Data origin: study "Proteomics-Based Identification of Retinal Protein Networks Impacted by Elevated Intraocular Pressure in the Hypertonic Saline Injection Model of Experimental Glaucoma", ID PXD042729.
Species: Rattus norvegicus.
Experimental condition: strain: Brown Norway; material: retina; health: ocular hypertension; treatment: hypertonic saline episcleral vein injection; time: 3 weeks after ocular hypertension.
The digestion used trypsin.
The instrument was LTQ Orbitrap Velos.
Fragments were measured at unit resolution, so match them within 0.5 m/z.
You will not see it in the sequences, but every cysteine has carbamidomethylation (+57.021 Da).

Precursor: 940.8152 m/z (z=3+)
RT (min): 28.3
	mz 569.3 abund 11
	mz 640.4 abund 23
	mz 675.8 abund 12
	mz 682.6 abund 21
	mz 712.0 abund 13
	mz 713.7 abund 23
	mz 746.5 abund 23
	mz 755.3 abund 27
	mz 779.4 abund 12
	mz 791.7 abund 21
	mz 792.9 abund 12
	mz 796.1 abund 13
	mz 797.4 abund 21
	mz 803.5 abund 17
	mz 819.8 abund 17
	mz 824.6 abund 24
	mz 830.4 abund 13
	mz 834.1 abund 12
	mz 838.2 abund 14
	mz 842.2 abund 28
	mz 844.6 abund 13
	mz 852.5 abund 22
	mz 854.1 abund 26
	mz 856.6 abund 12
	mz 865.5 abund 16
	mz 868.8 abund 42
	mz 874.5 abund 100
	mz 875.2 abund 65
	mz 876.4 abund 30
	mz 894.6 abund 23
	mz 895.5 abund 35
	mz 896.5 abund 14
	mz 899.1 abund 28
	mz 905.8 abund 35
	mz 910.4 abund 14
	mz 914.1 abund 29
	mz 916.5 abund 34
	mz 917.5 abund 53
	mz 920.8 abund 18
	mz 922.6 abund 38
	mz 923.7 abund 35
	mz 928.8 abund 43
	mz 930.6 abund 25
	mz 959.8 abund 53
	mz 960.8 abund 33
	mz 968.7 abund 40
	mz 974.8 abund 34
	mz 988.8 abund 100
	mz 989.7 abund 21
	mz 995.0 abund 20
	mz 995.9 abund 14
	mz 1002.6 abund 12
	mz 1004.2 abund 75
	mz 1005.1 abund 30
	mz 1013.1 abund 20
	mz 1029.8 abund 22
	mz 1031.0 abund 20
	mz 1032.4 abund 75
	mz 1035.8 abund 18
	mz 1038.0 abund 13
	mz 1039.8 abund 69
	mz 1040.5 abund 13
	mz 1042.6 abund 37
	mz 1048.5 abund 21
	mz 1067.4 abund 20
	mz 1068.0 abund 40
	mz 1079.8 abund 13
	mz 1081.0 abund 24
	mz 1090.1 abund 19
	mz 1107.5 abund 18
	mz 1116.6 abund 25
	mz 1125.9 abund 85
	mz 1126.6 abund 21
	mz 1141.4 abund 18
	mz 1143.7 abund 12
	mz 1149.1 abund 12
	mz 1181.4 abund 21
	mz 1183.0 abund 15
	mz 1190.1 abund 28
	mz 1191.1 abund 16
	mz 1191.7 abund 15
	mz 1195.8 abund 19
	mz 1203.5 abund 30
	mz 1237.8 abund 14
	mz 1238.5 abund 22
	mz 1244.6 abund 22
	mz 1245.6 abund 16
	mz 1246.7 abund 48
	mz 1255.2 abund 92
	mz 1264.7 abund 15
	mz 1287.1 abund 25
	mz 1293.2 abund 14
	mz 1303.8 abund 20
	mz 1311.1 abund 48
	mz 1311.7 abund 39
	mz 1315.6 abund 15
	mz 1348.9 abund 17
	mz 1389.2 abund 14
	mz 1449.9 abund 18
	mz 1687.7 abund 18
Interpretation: AQLEEATAAHAQQVKELQEQTGNLGR
Estimated confidence: 90%
Mods: none
Calculated monoisotopic mass: 2819.4162 Da
Explained intensity: 23%
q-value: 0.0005
Observed mass: 2819.424 Da
Order taken from the database: L3-E4, H10-K15, E16-L17, E19-N23, L24-R26
Explained peaks:
797.4 b(8)-NH3
874.5 y(8)
917.5 y(25)^3+
968.7 y(17)^2+
1002.6 y(9)
1004.2 y(18)^2+
1039.8 y(19)^2+
1090.1 y(20)^2+
1125.9 y(21)^2+
1190.1 y(22)^2+
1203.5 b(12)-H2O
1238.5 b(23)^2+
1244.6 y(11)
1245.6 y(11) M+1
1311.1 y(24)^2+